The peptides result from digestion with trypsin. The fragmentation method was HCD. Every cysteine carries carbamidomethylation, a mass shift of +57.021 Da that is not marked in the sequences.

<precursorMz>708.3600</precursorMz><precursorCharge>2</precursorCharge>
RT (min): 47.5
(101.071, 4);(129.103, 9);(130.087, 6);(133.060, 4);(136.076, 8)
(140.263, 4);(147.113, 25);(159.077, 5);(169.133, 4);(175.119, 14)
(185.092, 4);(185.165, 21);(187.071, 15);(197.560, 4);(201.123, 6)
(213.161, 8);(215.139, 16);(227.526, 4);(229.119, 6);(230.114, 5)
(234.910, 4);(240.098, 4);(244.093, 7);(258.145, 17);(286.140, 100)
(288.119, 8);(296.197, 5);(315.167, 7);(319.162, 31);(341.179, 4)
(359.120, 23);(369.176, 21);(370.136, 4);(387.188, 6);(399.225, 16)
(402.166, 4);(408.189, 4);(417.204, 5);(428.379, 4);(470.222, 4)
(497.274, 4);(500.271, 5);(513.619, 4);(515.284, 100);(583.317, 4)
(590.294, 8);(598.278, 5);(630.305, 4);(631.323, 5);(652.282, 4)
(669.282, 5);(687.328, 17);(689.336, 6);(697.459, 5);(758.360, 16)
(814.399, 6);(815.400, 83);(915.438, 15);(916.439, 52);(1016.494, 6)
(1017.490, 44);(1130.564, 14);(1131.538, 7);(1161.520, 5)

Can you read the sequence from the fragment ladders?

Given a precursor m/z of 708.3600 and a charge of 2+, the neutral mass equals 1414.705 Da.

The y series is read from the C-terminus and starts from water plus a proton (19.018):
y1 147.113: +128.095 = K
y3 319.162: +172.049 = possibly D + G (order not shown)
y5 515.284: +196.122 = possibly P + V (order not shown)
y6 630.305: +115.021 = maybe D
y7 687.328: +57.023 = G
y8 758.360: +71.032 = A
y9 815.400: +57.040 = G
y10 916.439: +101.039 = T
y11 1017.490: +101.051 = T
y12 1130.564: +113.074 = L/I
MH+ minus the last y ion: 285.15 = possibly E + R, or V + W (order not shown)

b ions in order from the N-terminus, measured from a proton (1.007):
b 187.071: +186.064 = possibly W, or A + D, or E + G (order not shown)
b 286.140: +99.069 = V
b 399.225: +113.085 = L/I
b 500.271: +101.046 = T

Reading, N- to C-terminus: [186.064 Da]VLTTGAG[115.021 Da][196.122 Da][172.049 Da]K (unresolved stretches are given as masses). L = Leu or Ile.

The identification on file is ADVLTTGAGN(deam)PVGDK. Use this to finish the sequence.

- AD: calculated 186.064, observed 186.064
- N(deam): calculated 115.027, observed 115.021
- PV: calculated 196.121, observed 196.122
- GD: calculated 172.048, observed 172.049
Peptide mass: 1414.694 Da (calculated).

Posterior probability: 90%
Peak annotations:
| m/z | ion |
|---|---|
| 129.10 | y1-H2O |
| 130.09 | y1-NH3 |
| 147.11 | y1 |
| 159.08 | a2 |
| 185.17 | int. VL-CO |
| 187.07 | b2 |
| 213.16 | int. VL |
| 215.14 | int. LT |
| 230.11 | int. TGA |
| 244.09 | int. AGN(deam) |
| 258.15 | a3 |
| 286.14 | b3 |
| 319.16 | y3 |
| 369.18 | int. GN(deam)PV |
| 399.23 | b4 |
| 497.27 | y5-H2O |
| 500.27 | b5 |
| 515.28 | y5 |
| 583.32 | b6-H2O |
| 630.31 | y6 |
| 687.33 | y7 |
| 758.36 | y8 |
| 815.40 | y9 |
| 916.44 | y10 |
| 1017.49 | y11 |
| 1130.56 | y12 |